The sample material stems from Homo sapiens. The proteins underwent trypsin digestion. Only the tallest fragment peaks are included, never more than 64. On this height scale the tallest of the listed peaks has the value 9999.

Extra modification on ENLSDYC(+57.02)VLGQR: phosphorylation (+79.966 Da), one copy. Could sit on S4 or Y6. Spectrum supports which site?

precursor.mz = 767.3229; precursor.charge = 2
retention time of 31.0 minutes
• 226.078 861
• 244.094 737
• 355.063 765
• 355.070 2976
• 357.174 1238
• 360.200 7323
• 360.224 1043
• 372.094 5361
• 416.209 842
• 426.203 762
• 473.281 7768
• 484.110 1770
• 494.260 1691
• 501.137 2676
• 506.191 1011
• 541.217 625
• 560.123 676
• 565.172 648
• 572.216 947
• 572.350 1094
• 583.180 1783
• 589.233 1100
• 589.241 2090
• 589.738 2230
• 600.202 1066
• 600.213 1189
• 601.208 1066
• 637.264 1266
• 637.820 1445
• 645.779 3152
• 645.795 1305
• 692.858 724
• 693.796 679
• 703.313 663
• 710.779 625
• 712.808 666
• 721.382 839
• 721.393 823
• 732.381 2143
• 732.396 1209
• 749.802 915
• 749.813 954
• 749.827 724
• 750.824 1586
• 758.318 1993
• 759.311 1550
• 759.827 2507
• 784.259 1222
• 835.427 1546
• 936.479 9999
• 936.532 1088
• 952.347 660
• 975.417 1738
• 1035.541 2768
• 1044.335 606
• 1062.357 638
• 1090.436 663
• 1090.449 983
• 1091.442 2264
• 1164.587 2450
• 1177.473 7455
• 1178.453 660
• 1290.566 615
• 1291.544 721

The site is Y6: ENLSDY(+79.97)C(+57.02)VLGQR. Looking at y_7 at 975.417 and y_8 at 1090.436, the match is with Y6, not with S4.

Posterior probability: 99%
Ions assigned: 226.078 = b_2-H2O; 244.094 = b_2; 357.174 = b_3; 360.200 = y_3; 426.203 = b_4-H2O; 473.281 = y_4; 541.217 = b_5-H2O; 572.350 = y_5; 589.241 = y_9++; 589.738 = y_9++ isotope; 637.264 = y_10-NH3++; 645.779 = y_10++; 693.796 = y_11-H2O++; 732.381 = y_6; 758.318 = prec-H2O++; 784.259 = b_6-H2O; 975.417 = y_7; 1044.335 = b_8-NH3; 1090.436 = y_8; 1177.473 = y_9; 1290.566 = y_10